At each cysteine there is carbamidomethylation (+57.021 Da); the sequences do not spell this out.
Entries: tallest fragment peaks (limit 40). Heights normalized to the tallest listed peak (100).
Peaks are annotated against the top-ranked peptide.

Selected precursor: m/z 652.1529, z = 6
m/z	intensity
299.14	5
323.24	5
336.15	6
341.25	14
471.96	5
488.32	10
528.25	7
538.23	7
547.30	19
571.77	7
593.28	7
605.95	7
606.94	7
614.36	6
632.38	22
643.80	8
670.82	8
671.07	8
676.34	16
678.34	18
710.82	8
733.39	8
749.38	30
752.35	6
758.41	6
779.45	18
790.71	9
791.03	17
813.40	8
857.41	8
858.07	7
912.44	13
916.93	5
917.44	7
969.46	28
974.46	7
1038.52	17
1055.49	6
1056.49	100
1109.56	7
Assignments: 547.30 y4, 676.34 y5 +E, 813.40 y6 +H, 1055.49 y8 +NQ, 528.25 y8^2, 571.77 y9^2 +S, 710.82 y11^2 +YD, 916.93 y15^2, 974.46 y16^2 +N[Deamidated], 752.35 y19^3 +GLH, 341.25 b3 +KLV, 488.32 b4 +F, 632.38 b6 +GS, 779.45 b7 +F, 1038.52 b10 +SGD, 1109.56 b11 +A, 749.38 b22^3, 323.24 b3-H2O, 614.36 b6-H2O, 917.44 y15^2+i, 1056.49 y8+i
Sequence: KLVFGSFSGDATQSLNGLHN[Deamidated]GNLKYDSNQHEQLMR via the M+1 peak - 65% / KLVFGSFSGDATQSLN[Deamidated]GLHNGNLKYDSNQHEQLMR via the M+1 peak - 15% / something unlisted - 20%

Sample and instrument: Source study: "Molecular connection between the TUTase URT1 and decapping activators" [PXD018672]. Biological source: Arabidopsis thaliana. Arabidopsis plants expressing tagged URT1 or a mutant form (m1URT1) were used for immunoprecipitation with formaldehyde crosslinking, followed by LC-MS/MS to find URT1 interacting proteins. Tagged-URT1 pull-downs were compared with control pull-downs from Col-0 or GFP-only plants. Proteolysis: trypsin.